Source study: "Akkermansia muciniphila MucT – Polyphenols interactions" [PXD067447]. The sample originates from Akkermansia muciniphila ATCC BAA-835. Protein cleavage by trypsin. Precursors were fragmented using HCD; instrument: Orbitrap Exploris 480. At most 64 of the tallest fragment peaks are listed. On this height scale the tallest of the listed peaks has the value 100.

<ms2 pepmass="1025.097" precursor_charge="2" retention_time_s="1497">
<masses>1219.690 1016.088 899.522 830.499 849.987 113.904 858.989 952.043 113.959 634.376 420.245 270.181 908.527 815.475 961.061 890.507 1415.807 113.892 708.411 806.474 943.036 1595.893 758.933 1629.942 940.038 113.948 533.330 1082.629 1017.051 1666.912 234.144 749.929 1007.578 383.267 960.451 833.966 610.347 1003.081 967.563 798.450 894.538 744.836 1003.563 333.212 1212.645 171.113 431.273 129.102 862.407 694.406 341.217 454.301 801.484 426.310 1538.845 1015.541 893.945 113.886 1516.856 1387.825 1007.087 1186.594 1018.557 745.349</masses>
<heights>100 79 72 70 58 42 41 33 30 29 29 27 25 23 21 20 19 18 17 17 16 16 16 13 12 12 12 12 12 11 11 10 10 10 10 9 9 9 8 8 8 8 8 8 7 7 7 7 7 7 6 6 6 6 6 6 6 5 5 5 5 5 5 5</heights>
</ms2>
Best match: GIVLAGGSGTRLHPVTLSVSK
Estimated probability: 99%
Molecular formula: C90H157N27O27
Calculated mass: 2048.1742 Da
Intensity explained: 78%
Taxon: Akkermansia muciniphila
Measured neutral mass: 2048.179 Da
Peak labels:
* 129.10 = y1-H2O+
* 171.11 = b2+
* 234.14 = y2+
* 270.18 = b3+
* 333.21 = y3+
* 341.22 = int(VLAG)
* 383.27 = b4+
* 420.25 = y4+
* 426.31 = a5+
* 454.30 = b5+
* 533.33 = y5+
* 610.35 = b13++
* 634.38 = y6+
* 708.41 = b15++
* 749.93 = b16-H2O++
* 758.93 = b16++
* 798.45 = y16++
* 806.47 = b17-H2O++
* 815.48 = b17++
* 830.50 = y8+
* 833.97 = y17++
* 849.99 = b18-H2O++
* 858.99 = b18++
* 890.51 = y18++
* 899.52 = b19-H2O++
* 908.53 = b19++
* 940.04 = y19++
* 943.04 = b20-H2O++
* 952.04 = b20++
* 967.56 = y9+
* 1016.09 = precursor-H2O++
* 1082.63 = b12+
* 1219.69 = b13+
* 1387.83 = a15+
* 1415.81 = b15+
* 1516.86 = b16+
* 1538.85 = y15+
* 1595.89 = y16+
* 1629.94 = b17+
* 1666.91 = y17+